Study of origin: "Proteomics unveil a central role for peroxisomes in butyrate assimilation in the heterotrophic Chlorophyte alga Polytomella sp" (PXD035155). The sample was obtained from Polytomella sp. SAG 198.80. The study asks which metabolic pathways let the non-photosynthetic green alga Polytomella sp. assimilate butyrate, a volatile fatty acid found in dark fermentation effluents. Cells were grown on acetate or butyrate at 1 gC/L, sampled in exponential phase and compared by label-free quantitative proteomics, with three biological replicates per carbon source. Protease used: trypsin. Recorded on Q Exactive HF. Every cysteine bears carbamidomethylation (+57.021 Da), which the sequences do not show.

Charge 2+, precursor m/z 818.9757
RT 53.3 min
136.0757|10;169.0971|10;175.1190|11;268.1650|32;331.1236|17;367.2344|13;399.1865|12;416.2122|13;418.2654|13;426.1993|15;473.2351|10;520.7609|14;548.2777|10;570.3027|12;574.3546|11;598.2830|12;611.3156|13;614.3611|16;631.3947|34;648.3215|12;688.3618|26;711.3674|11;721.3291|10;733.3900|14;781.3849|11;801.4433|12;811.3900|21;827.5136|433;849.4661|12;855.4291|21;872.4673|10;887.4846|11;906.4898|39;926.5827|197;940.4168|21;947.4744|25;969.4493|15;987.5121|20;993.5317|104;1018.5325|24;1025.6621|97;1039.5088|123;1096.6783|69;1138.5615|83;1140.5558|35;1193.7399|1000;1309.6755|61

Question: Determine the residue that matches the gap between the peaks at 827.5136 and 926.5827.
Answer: The distance between the peaks is 99.0691, which fits the residue mass of valine (V), 99.0684.

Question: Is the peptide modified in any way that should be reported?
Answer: No, none to report.

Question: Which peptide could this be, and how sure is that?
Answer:
1. GSGELPAVVPVPVFIR, 99%

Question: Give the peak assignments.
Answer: 169.0971 int(PA) | 175.1190 y1 | 268.1650 int(PAV) | 331.1236 b4 | 367.2344 int(PAVV) | 426.1993 b5-H2O | 614.3611 y5-NH3 | 631.3947 y5 | 711.3674 b8 | 827.5136 y7 | 926.5827 y8 | 1096.6783 y10 | 1193.7399 y11

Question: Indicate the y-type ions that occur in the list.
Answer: y1, y5, y7, y8, y10 and y11.

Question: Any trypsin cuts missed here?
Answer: None were missed.

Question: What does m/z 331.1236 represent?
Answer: At m/z 331.1236: b4, corresponding to the first 4 residues (GSGE), charge 1+.

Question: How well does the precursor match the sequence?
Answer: Computed m/z 818.9747, giving +1.2 ppm error.